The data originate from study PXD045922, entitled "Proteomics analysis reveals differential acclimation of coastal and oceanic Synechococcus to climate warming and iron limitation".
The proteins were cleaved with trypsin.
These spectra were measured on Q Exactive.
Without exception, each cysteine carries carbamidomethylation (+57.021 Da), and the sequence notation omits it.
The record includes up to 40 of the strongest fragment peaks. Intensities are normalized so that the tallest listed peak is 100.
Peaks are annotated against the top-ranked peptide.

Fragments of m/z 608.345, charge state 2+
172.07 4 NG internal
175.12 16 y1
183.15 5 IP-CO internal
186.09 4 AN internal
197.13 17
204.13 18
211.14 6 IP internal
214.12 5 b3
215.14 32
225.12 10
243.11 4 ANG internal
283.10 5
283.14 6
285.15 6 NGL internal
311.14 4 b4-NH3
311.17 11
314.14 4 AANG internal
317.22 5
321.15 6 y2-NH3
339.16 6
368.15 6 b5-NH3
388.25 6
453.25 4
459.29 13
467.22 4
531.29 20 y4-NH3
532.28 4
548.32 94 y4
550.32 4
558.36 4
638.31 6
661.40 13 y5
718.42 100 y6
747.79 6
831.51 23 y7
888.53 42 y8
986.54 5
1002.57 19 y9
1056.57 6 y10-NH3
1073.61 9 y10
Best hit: AAANGLGIPLYR (0.65) or AAANGLGLPLYR (0.35)
Precursor neutral mass: 1214.675 Da